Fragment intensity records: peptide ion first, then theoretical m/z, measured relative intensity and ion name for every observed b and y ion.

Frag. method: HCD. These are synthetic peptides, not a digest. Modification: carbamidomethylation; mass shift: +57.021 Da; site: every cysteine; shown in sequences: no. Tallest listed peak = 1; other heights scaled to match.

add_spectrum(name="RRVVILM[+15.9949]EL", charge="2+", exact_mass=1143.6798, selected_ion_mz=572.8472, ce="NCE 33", x=[507.300,369.261,442.779,312.719,408.180,737.514,132.102,624.430,511.346,313.210,256.177,261.145,412.278,521.264], RelativeIntensity=[1.00,0.80,0.56,0.32,0.28,0.24,0.20,0.20,0.16,0.12,0.08,0.08,0.08,0.08], label=["b8²⁺","b6²⁺","b7²⁺","b5²⁺","y3","b6","y1","b5","b4","b2","b4²⁺","y2","b3","y4"])

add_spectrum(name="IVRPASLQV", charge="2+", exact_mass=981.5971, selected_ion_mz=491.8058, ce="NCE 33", x=[624.383,737.467,865.525,118.086,369.261,770.452,537.351,246.145,213.160,312.695,869.520], RelativeIntensity=[1.00,0.88,0.32,0.24,0.20,0.13,0.12,0.09,0.06,0.06,0.04], label=["b6","b7","b8","y1","b3","y7","b5","y2","b2","b6²⁺","y8"])

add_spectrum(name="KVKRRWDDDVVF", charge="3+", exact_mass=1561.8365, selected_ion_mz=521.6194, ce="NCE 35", x=[600.318,649.852,166.086,699.386,542.804,485.291,265.155], RelativeIntensity=[1.00,0.45,0.39,0.25,0.07,0.05,0.03], label=["b9²⁺","b10²⁺","y1","b11²⁺","b8²⁺","b7²⁺","y2"])

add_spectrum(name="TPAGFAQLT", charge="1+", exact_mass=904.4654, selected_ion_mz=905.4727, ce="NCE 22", x=[786.414,673.330,545.272,474.235,636.335,804.425,707.372,327.166,361.208,579.314,432.245,199.108], RelativeIntensity=[1.00,0.50,0.28,0.20,0.07,0.07,0.06,0.03,0.03,0.03,0.02,0.01], label=["b8","b7","b6","b5","y6","y8","y7","b4","y3","y5","y4","b2"])

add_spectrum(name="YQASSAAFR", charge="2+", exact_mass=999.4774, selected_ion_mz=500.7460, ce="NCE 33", x=[709.363,638.326,292.129,175.119,551.294,837.421,464.262,393.224,363.166,322.187], RelativeIntensity=[1.00,0.28,0.22,0.18,0.10,0.08,0.06,0.05,0.03,0.02], label=["y7","y6","b2","y1","y5","y8","y4","y3","b3","y2"])

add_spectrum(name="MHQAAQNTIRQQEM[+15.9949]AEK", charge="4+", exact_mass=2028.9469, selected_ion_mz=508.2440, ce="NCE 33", x=[468.202,682.335,539.240,574.790,269.107,397.165,625.314,518.248,147.113,494.228,667.298,347.193,270.123,234.605,746.365,576.291,276.155,623.271,334.153,781.341,391.174,441.698,640.320,751.329,455.226], RelativeIntensity=[1.00,0.91,0.78,0.69,0.66,0.57,0.57,0.37,0.31,0.22,0.19,0.17,0.16,0.14,0.14,0.13,0.11,0.08,0.07,0.07,0.06,0.05,0.03,0.03,0.02], label=["b4","y11²⁺","b5","y9²⁺","b2","b3","y10²⁺","y8²⁺","y1","y4","b6","y3","b5²⁺","b4²⁺","y12²⁺","b10²⁺","y2","y5","b6²⁺","b7","b7²⁺","b8²⁺","b11²⁺","y6","y11³⁺"])

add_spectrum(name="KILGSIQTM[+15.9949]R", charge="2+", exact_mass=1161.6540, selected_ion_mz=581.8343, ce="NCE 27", x=[921.482,808.398,1034.566,242.186,355.270,461.245,551.261,664.345,751.377,175.119,412.292,423.202,517.787,612.408], RelativeIntensity=[1.00,0.49,0.23,0.20,0.14,0.09,0.09,0.09,0.09,0.06,0.03,0.03,0.03,0.03], label=["y8","y7","y9","b2","b3","y8²⁺","y4","y5","y6","y1","b4","y3","y9²⁺","b6"])

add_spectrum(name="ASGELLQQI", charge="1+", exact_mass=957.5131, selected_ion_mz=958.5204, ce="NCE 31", x=[458.225,345.140,571.309,260.160,699.367,827.426,388.219,132.102,159.076], RelativeIntensity=[1.00,0.78,0.64,0.31,0.30,0.27,0.26,0.10,0.10], label=["b5","b4","b6","y2","b7","b8","y3","y1","b2"])